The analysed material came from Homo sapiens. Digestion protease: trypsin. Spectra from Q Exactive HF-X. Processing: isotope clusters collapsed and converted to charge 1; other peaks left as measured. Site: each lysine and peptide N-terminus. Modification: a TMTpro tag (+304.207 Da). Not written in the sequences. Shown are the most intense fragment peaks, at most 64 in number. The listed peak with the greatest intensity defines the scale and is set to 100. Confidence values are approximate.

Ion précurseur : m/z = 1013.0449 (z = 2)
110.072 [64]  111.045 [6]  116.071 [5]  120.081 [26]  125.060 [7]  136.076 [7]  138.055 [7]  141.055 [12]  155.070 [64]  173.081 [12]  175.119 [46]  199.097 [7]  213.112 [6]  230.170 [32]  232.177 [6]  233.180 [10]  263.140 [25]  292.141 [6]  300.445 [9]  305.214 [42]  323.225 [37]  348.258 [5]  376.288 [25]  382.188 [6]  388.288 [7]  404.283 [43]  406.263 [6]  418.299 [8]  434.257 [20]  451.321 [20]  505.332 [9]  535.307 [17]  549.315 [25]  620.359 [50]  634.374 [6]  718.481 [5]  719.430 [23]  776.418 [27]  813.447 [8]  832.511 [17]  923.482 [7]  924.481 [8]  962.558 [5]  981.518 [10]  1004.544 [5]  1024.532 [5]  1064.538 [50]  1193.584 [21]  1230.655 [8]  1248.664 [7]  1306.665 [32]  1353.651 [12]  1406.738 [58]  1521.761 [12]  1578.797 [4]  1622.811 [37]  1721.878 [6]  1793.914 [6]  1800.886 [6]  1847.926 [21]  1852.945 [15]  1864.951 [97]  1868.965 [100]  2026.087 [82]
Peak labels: y1+ +R = 175.12; y4+ +FQV = 549.32; y9+ = 1064.54; y10+ +E = 1193.58; y11+ +I = 1306.67; b1+ +V = 404.28; b2+ +T = 505.33; b3+ +D = 620.36; b4+ +V = 719.43; b5+ +I = 832.51; b9+ = 1248.66; b9-H2O+ = 1230.66; a1+ = 376.29; imm F = 120.08; cleaved tag = 305.21
What it could be:
1. VTDVIEGTEVQ(+0.98)FQVR (prob. 95%)
Modifications: deamidation on Q11
Elemental formula: C83[13C]7H146N20[15N]2O30
Theoretical neutral mass: 2024.0751 Da
Precursor error: +0.1 ppm
Intensity explained: 31%
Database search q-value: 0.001
Protein: Titin (TTN, Q8WZ42)
Location: 15172-15186
Species: Homo sapiens
Precursor neutral mass: 2024.075 Da
Order not fixed by the main ion series: G7-E9, V10-Q11, F12-V14